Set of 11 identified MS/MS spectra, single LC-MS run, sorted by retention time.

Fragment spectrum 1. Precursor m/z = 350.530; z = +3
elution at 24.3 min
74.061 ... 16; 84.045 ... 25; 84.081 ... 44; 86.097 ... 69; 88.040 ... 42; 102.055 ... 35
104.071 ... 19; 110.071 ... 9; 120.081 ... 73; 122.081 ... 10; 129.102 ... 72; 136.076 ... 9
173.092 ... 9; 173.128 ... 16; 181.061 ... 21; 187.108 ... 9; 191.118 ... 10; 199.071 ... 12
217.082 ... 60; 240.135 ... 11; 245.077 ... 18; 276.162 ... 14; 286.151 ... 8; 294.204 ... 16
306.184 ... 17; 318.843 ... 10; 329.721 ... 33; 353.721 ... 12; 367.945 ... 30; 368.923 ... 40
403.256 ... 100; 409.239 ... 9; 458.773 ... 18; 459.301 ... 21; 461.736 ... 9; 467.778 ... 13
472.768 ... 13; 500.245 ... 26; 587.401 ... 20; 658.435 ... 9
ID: DEFAKGRKV
Confidence: 99%
Also possible: nothing close
Share of listed intensity explained: 52%; Species: Homo sapiens
Assignments: immonium E-H2O = 84.045; immonium K-NH3 = 84.081; a1 = 88.040; immonium E = 102.055; immonium F = 120.081; a2 = 217.082; b2 = 245.077; y5^2 = 294.204; y6^2 = 329.721; y7^2 = 403.256; y8-H2O^2 = 458.773; y4 = 459.301; y8^2 = 467.778; y5 = 587.401; y6 = 658.435

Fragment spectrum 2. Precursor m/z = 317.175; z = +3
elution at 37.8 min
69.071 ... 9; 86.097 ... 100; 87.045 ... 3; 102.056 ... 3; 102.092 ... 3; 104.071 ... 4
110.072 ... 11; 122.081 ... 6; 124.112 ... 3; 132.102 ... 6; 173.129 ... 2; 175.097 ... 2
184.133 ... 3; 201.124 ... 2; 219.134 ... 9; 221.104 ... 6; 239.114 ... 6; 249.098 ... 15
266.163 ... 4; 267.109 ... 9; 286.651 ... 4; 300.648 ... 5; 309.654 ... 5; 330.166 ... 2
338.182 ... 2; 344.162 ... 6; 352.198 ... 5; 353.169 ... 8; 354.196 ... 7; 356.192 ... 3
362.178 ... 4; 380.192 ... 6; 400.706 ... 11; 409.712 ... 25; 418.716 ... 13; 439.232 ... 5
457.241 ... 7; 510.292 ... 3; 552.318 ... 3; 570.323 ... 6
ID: IEHITHSL
Confidence: 95%
Also possible: LEHITHSL 5%
Share of listed intensity explained: 79%
Assignments (top candidate): immonium L/I = 86.097; immonium E = 102.056; immonium H = 110.072; y1 = 132.102; y2-H2O = 201.124; y2 = 219.134; internal TH-H2O = 221.104; internal TH = 239.114; internal EH-H2O = 249.098; internal EH = 267.109; y3-H2O = 338.182; a3 = 352.198; y6^2 = 354.196; y3 = 356.192; b3-H2O = 362.178; b3 = 380.192; b7-H2O^2 = 400.706; b7^2 = 409.712; y7^2 = 418.716; y4-H2O = 439.232; y4 = 457.241; y5-H2O = 552.318; y5 = 570.323

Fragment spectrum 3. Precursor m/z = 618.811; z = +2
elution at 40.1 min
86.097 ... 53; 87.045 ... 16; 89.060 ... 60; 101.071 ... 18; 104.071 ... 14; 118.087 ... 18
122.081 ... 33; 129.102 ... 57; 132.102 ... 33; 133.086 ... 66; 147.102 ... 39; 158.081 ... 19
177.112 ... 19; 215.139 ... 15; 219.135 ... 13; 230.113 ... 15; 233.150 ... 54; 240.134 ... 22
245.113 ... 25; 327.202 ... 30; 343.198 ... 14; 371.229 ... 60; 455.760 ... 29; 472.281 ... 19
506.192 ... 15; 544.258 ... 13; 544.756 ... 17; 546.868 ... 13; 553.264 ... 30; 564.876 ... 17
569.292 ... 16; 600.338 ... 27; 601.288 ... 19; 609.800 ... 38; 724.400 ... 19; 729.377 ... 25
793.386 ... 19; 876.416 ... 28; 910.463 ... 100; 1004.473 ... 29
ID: KEITQEM[+15.9949]QTL
Confidence: 99%
Also possible: nothing close
Share of listed intensity explained: 45%; Species: Homo sapiens
Assignments: immonium L/I = 86.097; immonium Q = 101.071; y1 = 132.102; y2-H2O = 215.139; internal TQ = 230.113; y2 = 233.150; b2-H2O = 240.134; y3-H2O = 343.198; b3 = 371.229; b4 = 472.281; internal TQEM[+15.9949] = 506.192; b9-H2O^2 = 544.258; b9-NH3^2 = 544.756; b9^2 = 553.264; b5 = 600.338; prec-H2O^2 = 609.800; b6 = 729.377; b7 = 876.416; b8 = 1004.473

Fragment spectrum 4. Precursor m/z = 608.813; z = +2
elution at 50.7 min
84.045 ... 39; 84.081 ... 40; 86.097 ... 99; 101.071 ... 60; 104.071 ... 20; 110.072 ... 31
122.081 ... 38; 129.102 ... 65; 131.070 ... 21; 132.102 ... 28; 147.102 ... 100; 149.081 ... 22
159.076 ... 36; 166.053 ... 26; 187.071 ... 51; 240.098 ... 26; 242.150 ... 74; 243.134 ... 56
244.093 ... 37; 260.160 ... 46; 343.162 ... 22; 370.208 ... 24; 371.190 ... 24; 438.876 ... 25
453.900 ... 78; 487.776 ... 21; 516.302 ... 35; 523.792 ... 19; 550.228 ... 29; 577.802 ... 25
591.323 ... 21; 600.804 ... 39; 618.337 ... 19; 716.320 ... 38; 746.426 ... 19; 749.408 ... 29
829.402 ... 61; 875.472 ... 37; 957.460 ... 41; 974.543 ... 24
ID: GEDSKQALQQL
Confidence: 99%
Also possible: nothing close
Share of listed intensity explained: 46%; Species: Homo sapiens
Assignments: immonium E-H2O = 84.045; immonium K-NH3 = 84.081; immonium L/I = 86.097; immonium Q = 101.071; y1 = 132.102; a2 = 159.076; b2 = 187.071; y2-H2O = 242.150; y2-NH3 = 243.134; y2 = 260.160; y3-H2O = 370.208; y3-NH3 = 371.190; b7 = 716.320; b8 = 829.402; b9 = 957.460

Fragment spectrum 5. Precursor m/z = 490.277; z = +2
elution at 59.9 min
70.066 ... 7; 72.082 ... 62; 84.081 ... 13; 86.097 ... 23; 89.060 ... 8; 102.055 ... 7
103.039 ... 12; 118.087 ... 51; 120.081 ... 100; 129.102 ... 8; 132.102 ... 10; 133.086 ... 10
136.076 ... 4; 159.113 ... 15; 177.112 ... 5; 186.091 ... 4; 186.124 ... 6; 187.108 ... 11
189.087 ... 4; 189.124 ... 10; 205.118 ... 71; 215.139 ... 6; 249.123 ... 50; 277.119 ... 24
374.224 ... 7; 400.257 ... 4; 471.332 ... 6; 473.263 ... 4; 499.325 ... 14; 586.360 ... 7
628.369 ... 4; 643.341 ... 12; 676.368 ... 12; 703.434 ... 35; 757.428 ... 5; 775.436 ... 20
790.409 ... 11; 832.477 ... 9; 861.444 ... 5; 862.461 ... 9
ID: FEGKTLVSV
Confidence: 99%
Also possible: nothing close
Share of listed intensity explained: 75%
Assignments: immonium V = 72.082; immonium K-NH3 = 84.081; immonium L/I = 86.097; immonium E = 102.055; y1 = 118.087; immonium F = 120.081; internal GK = 186.124; y2-H2O = 187.108; y2 = 205.118; internal TL = 215.139; a2 = 249.123; b2 = 277.119; internal GKTL = 400.257; b6 = 676.368; y7 = 703.434; b7-H2O = 757.428; b7 = 775.436; y8 = 832.477; b8 = 862.461

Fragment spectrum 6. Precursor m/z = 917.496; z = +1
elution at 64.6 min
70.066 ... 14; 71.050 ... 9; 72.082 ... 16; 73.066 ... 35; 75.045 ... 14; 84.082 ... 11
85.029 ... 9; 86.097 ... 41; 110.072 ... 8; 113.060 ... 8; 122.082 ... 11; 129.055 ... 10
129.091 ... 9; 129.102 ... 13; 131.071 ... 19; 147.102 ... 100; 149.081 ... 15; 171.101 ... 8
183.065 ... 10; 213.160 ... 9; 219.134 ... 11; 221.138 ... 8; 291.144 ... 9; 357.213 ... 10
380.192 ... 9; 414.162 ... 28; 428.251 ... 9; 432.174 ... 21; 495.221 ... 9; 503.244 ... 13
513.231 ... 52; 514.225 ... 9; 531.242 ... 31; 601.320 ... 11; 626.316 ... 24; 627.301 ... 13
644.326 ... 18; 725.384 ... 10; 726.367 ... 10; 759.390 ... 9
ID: SENTVIVGV
Confidence: 90%
Also possible: nothing close
Share of listed intensity explained: 42%; Species: Homo sapiens
Assignments: immonium V = 72.082; immonium L/I = 86.097; b4-H2O = 414.162; internal NTVI = 428.251; b4 = 432.174; a5 = 503.244; b5-H2O = 513.231; b5 = 531.242; b6-H2O = 626.316; b6-NH3 = 627.301; b6 = 644.326; b7-H2O = 725.384; b7-NH3 = 726.367

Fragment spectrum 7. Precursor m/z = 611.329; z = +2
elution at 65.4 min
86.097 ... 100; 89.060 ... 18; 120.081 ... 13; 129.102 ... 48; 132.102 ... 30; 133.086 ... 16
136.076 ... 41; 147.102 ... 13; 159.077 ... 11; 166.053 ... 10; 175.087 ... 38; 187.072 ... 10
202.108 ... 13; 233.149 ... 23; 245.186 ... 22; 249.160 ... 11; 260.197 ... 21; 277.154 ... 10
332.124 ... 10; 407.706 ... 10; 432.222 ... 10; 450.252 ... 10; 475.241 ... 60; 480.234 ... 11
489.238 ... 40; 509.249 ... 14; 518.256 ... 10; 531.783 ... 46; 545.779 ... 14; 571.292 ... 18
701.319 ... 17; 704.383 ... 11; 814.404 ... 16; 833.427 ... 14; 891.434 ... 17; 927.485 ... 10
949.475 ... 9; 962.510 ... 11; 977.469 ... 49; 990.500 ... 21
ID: REKDGDLYIL
Confidence: 90%
Also possible: nothing close
Share of listed intensity explained: 41%; Species: Homo sapiens
Assignments: immonium L/I = 86.097; y1 = 132.102; immonium Y = 136.076; y2 = 245.186; b7^2 = 407.706; b8-H2O^2 = 480.234; b8^2 = 489.238; b9^2 = 545.779; b6 = 701.319; b7 = 814.404; a8 = 949.475; b8 = 977.469

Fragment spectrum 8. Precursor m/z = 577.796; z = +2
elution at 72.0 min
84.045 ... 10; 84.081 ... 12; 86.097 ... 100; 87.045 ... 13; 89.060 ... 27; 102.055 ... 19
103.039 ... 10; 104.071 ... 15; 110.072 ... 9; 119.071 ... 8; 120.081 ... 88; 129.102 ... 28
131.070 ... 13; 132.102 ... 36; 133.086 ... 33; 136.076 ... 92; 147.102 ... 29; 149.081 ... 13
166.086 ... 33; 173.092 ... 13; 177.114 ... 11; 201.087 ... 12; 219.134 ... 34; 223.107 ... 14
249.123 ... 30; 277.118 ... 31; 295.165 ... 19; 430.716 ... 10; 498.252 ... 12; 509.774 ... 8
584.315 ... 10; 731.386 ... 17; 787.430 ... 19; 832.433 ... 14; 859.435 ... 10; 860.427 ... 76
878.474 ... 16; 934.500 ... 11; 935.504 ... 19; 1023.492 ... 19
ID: FEVRAQEYL
Confidence: 99%
Also possible: nothing close
Share of listed intensity explained: 58%; Species: Homo sapiens
Assignments: immonium E-H2O = 84.045; immonium L/I = 86.097; immonium E = 102.055; immonium F = 120.081; y1 = 132.102; immonium Y = 136.076; a2 = 249.123; b2 = 277.118; y2 = 295.165; b7^2 = 430.716; b6 = 731.386; a7 = 832.433; b7 = 860.427; y7 = 878.474; b8 = 1023.492

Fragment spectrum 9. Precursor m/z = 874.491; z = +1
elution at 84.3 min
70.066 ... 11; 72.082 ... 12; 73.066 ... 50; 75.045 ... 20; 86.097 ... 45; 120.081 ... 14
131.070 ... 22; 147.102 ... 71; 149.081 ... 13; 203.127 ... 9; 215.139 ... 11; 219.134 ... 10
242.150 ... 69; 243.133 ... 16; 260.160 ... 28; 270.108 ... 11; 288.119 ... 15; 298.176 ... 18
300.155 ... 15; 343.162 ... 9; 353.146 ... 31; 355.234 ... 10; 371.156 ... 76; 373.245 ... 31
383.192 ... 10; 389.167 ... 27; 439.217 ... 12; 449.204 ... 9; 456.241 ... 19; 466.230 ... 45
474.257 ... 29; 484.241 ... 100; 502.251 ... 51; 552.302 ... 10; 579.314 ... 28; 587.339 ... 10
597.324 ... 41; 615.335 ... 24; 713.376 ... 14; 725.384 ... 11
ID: GETTILQL
Confidence: 99%
Also possible: nothing close
Share of listed intensity explained: 55%; Species: Homo sapiens
Assignments: immonium L/I = 86.097; internal TI = 215.139; y2-H2O = 242.150; y2 = 260.160; b3 = 288.119; y3-H2O = 355.234; b4-H2O = 371.156; y3 = 373.245; b4 = 389.167; a5 = 474.257; b5-H2O = 484.241; b5 = 502.251; a6 = 587.339; b6-H2O = 597.324; b6 = 615.335; b7-H2O = 725.384

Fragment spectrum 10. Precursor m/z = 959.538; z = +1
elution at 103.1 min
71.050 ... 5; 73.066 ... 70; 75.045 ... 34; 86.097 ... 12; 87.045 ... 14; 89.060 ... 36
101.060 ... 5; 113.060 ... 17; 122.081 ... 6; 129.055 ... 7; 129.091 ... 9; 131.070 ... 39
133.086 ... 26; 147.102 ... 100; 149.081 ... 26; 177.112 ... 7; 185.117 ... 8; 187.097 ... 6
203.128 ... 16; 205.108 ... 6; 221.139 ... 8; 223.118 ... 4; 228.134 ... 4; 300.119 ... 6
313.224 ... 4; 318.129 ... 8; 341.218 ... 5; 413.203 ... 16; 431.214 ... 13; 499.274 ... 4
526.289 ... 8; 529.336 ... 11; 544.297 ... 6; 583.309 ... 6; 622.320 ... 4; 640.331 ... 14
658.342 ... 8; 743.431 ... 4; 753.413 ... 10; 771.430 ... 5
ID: SETILGGLGL
Confidence: 99%
Also possible: nothing close
Share of listed intensity explained: 19%
Assignments: immonium L/I = 86.097; b3 = 318.129; y4-H2O = 341.218; b4 = 431.214; b5-H2O = 526.289; y6 = 529.336; b5 = 544.297; b6-H2O = 583.309; b7-H2O = 640.331; b7 = 658.342; a8 = 743.431; b8-H2O = 753.413; b8 = 771.430

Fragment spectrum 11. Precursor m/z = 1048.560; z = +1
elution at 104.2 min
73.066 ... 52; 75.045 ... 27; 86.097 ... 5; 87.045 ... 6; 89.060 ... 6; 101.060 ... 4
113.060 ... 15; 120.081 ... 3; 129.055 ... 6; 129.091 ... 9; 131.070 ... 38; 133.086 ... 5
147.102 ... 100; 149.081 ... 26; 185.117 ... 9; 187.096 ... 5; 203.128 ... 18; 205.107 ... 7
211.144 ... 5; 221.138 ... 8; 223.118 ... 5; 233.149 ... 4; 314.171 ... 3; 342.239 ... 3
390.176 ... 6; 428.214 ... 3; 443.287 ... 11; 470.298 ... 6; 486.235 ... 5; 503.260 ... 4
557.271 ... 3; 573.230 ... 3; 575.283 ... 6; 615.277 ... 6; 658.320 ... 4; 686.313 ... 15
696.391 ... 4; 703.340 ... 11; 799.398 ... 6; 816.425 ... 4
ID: AELNFGAITL
Confidence: 90%
Also possible: nothing close
Share of listed intensity explained: 15%; Species: Homo sapiens
Assignments: immonium L/I = 86.097; immonium F = 120.081; y2 = 233.149; b3 = 314.171; b4 = 428.214; b5-H2O = 557.271; b5 = 575.283; b6-NH3 = 615.277; b7-NH3 = 686.313; b7 = 703.340; b8-NH3 = 799.398; b8 = 816.425

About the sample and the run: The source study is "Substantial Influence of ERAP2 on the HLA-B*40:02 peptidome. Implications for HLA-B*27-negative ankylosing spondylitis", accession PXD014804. The sample under study is from Homo sapiens. Conditions of this sample: strain: HMy2.C1R transfected with HLA-B*40:02; material: B lymphoblastoid cells; extract: HLA class I-bound peptides (W6/32 immunoaffinity, acid elution). Undigested sample; no protease applied. Instrument = Q Exactive; fragmentation = HCD.